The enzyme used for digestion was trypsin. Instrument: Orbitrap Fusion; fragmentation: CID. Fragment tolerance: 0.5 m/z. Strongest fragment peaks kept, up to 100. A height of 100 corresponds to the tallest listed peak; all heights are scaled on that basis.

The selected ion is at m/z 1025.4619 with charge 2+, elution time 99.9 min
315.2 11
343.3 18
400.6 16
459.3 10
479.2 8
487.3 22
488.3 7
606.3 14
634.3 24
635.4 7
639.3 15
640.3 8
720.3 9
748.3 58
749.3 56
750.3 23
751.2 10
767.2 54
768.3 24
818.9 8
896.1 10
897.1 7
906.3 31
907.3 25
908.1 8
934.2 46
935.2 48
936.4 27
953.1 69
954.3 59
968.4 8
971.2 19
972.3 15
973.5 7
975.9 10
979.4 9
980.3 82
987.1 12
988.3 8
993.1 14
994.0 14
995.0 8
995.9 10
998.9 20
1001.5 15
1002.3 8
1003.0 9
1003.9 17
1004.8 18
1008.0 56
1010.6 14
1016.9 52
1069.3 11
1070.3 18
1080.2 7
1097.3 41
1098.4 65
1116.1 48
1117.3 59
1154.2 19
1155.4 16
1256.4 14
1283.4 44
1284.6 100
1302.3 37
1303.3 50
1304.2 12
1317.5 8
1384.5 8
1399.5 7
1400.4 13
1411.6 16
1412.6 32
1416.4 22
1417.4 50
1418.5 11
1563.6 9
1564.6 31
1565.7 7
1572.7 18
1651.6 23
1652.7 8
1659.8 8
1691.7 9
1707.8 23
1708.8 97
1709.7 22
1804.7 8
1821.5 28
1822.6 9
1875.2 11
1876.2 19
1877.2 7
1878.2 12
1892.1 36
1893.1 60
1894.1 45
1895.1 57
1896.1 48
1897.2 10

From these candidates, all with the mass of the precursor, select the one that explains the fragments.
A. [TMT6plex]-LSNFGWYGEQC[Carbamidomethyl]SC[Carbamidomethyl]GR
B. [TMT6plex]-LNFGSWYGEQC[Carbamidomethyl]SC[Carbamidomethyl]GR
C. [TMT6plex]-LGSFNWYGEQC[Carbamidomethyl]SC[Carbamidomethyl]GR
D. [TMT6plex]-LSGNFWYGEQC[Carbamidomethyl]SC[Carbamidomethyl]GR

Pick C, [TMT6plex]-LGSFNWYGEQC[Carbamidomethyl]SC[Carbamidomethyl]GR. Series b and y, matched ions: 16 for A, 16 for B, 21 for C and 18 for D.

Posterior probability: 99%
What each peak is: y8 at 953.1 | b5 at 748.3 | y6 at 767.2 | y9 at 1116.1 | b6 at 934.2 | b9 at 1283.4 | b7 at 1097.3 | y10 at 1302.3 | a6 at 906.3 | b4 at 634.3 | y6 13C at 768.3 | y11 at 1416.4 | b3 at 487.3 | b8 at 1154.2 | b1 at 343.3 | b8 13C at 1155.4 | b10 at 1411.6 | a4 at 606.3 | a7 at 1069.3 | a1 at 315.2 | y7 at 896.1 | a5 at 720.3 | y12 at 1563.6 | y4 at 479.2 | y7 13C at 897.1 | y11-NH3 at 1399.5 | b7-NH3 at 1080.2 | b4 13C at 635.4 | b3 13C at 488.3